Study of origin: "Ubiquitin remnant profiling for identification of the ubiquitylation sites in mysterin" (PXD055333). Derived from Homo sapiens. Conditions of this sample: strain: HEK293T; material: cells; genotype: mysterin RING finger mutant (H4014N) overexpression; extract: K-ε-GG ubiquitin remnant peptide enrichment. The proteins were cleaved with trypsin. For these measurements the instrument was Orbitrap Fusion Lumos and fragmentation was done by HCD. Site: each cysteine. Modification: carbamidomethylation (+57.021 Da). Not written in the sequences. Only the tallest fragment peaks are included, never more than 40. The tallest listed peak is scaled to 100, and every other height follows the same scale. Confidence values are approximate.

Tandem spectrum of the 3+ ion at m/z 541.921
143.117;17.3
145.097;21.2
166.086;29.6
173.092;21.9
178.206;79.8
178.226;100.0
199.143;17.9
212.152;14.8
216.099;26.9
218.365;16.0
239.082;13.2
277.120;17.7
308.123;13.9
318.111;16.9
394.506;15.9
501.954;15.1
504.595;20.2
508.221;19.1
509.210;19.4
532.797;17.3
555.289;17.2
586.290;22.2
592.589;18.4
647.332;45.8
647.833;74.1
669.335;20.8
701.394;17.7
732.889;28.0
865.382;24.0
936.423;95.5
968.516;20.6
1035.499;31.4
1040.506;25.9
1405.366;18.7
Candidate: ATEGMVVADK[GG]NCSK, 0.85
Intensity explained: 24%
Bonds covered: 5 of 13
Protein match: Proteasome subunit beta type-7 (PSMB7, Q99436)
Protein positions: 63-76
Observed mass: 1622.741 Da
Residues whose order the peaks leave open: A1-T2, E3-V6, D9-K10, N11-K14
Ions assigned:
143.117;17.3 unknown
145.097;21.2 a2
166.086;29.6 unknown
173.092;21.9 b2
178.206;79.8 unknown
178.226;100.0 unknown
199.143;17.9 unknown
212.152;14.8 unknown
216.099;26.9 unknown
218.365;16.0 unknown
239.082;13.2 unknown
277.120;17.7 unknown
308.123;13.9 unknown
318.111;16.9 EGM internal
394.506;15.9 unknown
501.954;15.1 unknown
504.595;20.2 unknown
508.221;19.1 y4
509.210;19.4 unknown
532.797;17.3 unknown
555.289;17.2 unknown
586.290;22.2 unknown
592.589;18.4 unknown
647.332;45.8 unknown
647.833;74.1 unknown
669.335;20.8 unknown
701.394;17.7 unknown
732.889;28.0 unknown
865.382;24.0 y6
936.423;95.5 y7
968.516;20.6 unknown
1035.499;31.4 y8
1040.506;25.9 unknown
1405.366;18.7 unknown